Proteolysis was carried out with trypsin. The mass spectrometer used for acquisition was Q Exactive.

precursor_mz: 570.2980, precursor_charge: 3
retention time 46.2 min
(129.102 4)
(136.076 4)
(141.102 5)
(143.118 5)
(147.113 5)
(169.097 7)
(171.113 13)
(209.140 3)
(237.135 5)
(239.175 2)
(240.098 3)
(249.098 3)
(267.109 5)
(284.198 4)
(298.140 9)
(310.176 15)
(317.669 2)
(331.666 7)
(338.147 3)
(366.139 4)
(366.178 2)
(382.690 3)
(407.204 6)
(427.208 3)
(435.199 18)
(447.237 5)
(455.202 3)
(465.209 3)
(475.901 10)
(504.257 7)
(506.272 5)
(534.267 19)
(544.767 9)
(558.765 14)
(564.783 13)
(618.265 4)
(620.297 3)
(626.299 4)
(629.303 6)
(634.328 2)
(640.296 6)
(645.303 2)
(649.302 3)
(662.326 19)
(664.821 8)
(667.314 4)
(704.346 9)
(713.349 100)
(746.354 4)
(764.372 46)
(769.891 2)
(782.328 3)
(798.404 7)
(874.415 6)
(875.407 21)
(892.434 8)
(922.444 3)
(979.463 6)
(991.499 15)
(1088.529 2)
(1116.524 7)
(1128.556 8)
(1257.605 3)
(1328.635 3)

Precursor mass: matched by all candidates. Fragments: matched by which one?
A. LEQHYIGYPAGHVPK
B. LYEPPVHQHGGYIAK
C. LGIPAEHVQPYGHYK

C
Matched b and y ions: 2 for A, 2 for B and 20 for C.

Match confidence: 99%
Labelled peaks: 713.349 [y(12)++] | 764.372 [y(6)] | 875.407 [y(7)-NH3] | 662.326 [internal-PAEHVQ] | 534.267 [internal-PAEHV] | 435.199 [internal-PAEH] | 310.176 [y(2)] | 991.499 [y(8)] | 171.113 [b(2)] | 564.783 [y(9)++] | 475.901 [y(12)+++] | 704.346 [y(12)-H2O++] | 298.140 [internal-PAE] | 892.434 [y(7)] | 664.821 [y(11)++] | 1128.556 [y(9)] | 504.257 [y(4)] | 169.097 [internal-PA] | 798.404 [y(14)++] | 629.303 [y(10)++] | 143.118 [a(2)] | 267.109 [internal-EH] | 141.102 [internal-PA-CO] | 147.113 [y(1)] | 237.135 [internal-HV] | 447.237 [y(3)] | 618.265 [internal-PYGHY] | 667.314 [y(5)] | 136.076 [Y immonium] | 129.102 [y(1)-H2O] | 284.198 [b(3)] | 455.202 [internal-PYGH] | 620.297 [y(10)-H2O++] | 1328.635 [y(11)] | 338.147 [internal-AEH] | 382.690 [y(6)++] | 249.098 [internal-EH-H2O] | 1257.605 [y(10)] | 209.140 [internal-HV-CO] | 769.891 [y(13)++] | 366.178 [internal-EHV]